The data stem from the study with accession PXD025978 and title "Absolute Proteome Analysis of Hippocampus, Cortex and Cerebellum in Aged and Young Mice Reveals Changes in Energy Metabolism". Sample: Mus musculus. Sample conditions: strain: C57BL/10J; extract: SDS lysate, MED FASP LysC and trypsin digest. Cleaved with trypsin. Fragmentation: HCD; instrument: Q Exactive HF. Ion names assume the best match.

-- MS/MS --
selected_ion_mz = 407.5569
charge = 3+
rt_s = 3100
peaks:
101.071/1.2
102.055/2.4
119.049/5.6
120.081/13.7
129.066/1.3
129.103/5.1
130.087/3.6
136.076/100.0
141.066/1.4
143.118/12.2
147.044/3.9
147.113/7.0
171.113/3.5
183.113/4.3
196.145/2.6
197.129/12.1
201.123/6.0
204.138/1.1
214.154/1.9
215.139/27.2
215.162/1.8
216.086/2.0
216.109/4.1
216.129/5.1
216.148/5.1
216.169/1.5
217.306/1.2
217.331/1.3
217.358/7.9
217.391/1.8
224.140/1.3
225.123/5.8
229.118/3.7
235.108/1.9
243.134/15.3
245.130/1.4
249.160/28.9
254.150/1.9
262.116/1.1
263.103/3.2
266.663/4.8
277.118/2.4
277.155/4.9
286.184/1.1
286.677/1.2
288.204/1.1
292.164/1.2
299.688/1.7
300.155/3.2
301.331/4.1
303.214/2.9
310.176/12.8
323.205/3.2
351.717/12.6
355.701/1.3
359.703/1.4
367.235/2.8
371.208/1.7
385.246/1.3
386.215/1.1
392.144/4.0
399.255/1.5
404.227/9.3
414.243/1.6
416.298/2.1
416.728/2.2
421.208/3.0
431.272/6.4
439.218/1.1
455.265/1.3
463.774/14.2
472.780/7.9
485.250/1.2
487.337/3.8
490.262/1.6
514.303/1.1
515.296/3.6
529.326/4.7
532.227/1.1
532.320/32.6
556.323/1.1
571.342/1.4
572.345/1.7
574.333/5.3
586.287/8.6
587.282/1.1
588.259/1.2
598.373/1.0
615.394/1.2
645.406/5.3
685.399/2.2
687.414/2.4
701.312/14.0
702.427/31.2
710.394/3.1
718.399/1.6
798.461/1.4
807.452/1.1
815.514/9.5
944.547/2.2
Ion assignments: y1 (147.113) | y2 (303.214) | y3 (416.298) | y4 (487.337) | y5 (615.394) | y6 (718.399) | y6^2+ (359.703) | y7^2+ (416.728) | y8^2+ (490.262) | y1-18 (129.103) | y1-17 (130.087) | y2-17 (286.184) | y5-17 (598.373) | y5-17^2+ (299.688) | b2-18 (224.140) | b2-17 (225.123) | b3-18 (371.208) | b4-18 (485.250) | b5-18 (588.259) | a1 (101.071) | a2 (214.154) | immonium F (120.081)
Peptide: QLFNCQALRK, good
Mods: none; Chemical formula: C53H89N17O14S; Cleavages seen: 8 of 9; Protein match: Leucine-rich repeat-containing protein 7 (Lrrc7, Q80TE7); Location: 64-73; Species: Mus musculus
Probable second peptide in the scan: YLELGITQRK, charge 3, m/z 407.57; its peaks: b2 (277.155) | y3 (431.272) | y4 (532.320) | y5 (645.406) | y6 (702.427) | y7 (815.514) | y8 (944.547)